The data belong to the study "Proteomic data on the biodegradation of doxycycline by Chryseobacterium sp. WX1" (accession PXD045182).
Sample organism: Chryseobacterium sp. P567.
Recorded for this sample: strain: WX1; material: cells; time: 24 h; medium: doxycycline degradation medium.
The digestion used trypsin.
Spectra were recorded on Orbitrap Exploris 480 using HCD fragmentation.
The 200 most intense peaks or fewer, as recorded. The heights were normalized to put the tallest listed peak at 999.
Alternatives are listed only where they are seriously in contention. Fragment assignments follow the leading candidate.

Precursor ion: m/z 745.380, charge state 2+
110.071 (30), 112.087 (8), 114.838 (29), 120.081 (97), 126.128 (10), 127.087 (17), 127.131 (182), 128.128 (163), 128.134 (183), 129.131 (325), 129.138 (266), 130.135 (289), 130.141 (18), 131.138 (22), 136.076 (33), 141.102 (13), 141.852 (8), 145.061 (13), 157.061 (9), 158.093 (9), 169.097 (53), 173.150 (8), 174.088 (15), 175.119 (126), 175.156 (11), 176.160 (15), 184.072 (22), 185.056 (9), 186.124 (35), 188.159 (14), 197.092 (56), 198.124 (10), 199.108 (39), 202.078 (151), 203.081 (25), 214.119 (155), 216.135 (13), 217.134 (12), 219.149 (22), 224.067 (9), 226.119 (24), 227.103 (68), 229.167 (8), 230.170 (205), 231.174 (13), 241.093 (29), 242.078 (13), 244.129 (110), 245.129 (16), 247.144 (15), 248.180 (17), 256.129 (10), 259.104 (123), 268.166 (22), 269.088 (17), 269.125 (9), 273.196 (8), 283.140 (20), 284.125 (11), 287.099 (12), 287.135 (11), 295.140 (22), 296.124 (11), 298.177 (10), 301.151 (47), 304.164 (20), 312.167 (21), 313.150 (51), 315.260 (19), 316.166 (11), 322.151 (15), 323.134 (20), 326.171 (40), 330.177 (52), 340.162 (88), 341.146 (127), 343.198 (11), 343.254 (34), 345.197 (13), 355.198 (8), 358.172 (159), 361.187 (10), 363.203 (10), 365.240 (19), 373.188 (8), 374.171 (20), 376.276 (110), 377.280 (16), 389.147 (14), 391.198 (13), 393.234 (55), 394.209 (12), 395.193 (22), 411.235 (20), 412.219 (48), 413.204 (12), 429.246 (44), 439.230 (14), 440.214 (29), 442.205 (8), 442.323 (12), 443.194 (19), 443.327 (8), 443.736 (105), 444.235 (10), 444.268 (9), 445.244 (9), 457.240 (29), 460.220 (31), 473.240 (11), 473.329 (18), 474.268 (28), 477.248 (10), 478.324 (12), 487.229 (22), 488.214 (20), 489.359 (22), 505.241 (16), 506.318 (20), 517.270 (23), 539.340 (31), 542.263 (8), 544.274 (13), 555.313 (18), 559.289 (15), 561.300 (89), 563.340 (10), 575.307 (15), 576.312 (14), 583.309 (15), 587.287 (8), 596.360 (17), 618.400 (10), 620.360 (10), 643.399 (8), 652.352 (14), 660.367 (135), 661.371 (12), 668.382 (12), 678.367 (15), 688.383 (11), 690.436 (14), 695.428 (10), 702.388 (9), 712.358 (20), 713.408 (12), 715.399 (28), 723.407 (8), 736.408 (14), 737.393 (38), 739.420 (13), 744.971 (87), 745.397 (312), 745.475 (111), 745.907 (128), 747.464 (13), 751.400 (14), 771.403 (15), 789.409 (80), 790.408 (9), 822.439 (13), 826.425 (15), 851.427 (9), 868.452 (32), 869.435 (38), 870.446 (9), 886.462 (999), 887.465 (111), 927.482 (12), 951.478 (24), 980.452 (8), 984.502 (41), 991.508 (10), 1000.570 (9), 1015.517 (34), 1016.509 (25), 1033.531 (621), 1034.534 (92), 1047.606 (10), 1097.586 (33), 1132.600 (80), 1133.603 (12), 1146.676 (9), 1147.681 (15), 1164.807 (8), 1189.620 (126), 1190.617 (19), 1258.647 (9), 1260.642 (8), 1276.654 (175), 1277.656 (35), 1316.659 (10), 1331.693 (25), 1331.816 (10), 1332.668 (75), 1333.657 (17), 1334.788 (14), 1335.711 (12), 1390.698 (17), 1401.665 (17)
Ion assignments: 112.087: imm. R-NH3; 120.081: imm. F; 126.128: tag reporter; 127.131: tag reporter; 128.128: tag reporter; 128.134: tag reporter; 129.131: tag reporter; 129.138: tag reporter; 130.135: tag reporter; 130.141: tag reporter; 131.138: tag reporter; 145.061: int(SG); 158.093: y1-NH3; 175.119: y1; 186.124: a2; 197.092: b2-NH3; 199.108: int(PE-CO); 214.119: b2; 217.134: int(FP-CO); 219.149: int(VF-CO); 226.119: int(SGV-H2O); 227.103: int(PE); 241.093: int(NSG-H2O); 244.129: int(SGV); 245.129: int(FP); 247.144: int(VF); 259.104: int(NSG); 283.140: b3-H2O; 284.125: b3-NH3; 287.135: y2-NH3; 301.151: b3; 304.164: y2; 326.171: int(PEV); 330.177: a4; 340.162: b4-H2O; 341.146: b4-NH3; 358.172: b4; 374.171: int(FPE); 391.198: int(SGVF); 413.204: int(PEVS); 429.246: a5; 439.230: b5-H2O; 440.214: b5-NH3; 443.736: y8++; 444.235: y8++ isotope; 457.240: b5; 473.240: int(VFPE); 474.268: y4; 517.270: y9++; 544.274: y5-NH3; 561.300: y5; 583.309: int(PEVSGL); 587.287: b6-NH3; 660.367: y6; 661.371: y6 isotope; 771.403: y7-H2O; 789.409: y7; 790.408: y7 isotope; 868.452: y8-H2O; 869.435: y8-NH3; 870.446: y8-NH3 isotope; 886.462: y8; 887.465: y8 isotope; 1015.517: y9-H2O; 1033.531: y9; 1034.534: y9 isotope; 1132.600: y10; 1133.603: y10 isotope; 1189.620: y11; 1190.617: y11 isotope; 1258.647: y12-H2O; 1276.654: y12; 1277.656: y12 isotope; 1390.698: y13
Peptide call: VNSGVFPEVSGLER (0.90)
Chemical formula: C65H104N18O22
Explained intensity: 66%
Stretches of unproven order: G11-L12